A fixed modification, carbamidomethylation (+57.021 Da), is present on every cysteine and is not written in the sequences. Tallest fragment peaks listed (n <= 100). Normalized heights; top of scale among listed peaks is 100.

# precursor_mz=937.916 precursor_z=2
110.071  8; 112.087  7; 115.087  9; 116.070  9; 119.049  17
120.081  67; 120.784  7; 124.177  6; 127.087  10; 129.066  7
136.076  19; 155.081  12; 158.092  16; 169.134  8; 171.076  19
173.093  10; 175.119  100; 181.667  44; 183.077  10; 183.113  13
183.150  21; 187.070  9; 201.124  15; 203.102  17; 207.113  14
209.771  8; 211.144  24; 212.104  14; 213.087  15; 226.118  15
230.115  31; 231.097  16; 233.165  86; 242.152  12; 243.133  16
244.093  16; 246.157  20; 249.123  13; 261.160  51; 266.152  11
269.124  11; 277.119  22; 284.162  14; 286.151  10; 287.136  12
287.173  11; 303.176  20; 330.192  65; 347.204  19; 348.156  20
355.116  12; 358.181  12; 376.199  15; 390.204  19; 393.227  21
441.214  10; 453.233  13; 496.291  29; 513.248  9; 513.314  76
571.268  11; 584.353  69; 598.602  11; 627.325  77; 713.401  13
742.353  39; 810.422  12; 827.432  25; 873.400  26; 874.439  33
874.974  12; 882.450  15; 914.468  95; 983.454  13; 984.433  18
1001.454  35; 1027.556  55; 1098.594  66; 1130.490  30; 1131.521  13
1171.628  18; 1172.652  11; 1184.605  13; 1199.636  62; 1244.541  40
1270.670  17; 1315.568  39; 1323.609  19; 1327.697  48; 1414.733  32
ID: ISTEEANEQMDAYFAR
Match confidence: almost certain
Modifications: none
Formula: C79H119N21O30S
Share of listed intensity explained: 28%
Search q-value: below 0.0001
Protein's organism: Mycobacterium tuberculosis
Neutral mass: 1873.817 Da
Order not shown by the fragments: I1-S2, T3-E5, A12-Y13
Interpreted peaks:
mz,ion
175.119,y_1
627.325,y_5
120.081,F immonium
1244.541,y_10
1315.568,y_11
742.353,y_6
1001.454,y_8
1130.490,y_9
873.400,y_7
393.227,y_3
246.157,y_2
136.076,Y immonium
984.433,b_9-H2O
158.092,y_1-NH3
201.124,b_2
376.199,y_3-NH3
284.162,b_3-H2O
183.113,b_2-H2O
983.454,y_8-H2O
112.087,R-NH3 immonium

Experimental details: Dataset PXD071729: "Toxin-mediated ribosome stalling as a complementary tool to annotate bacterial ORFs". This sample is of Mycobacterium tuberculosis H37Rv origin. Proteolytic enzyme: trypsin. Source instrument: Orbitrap Eclipse.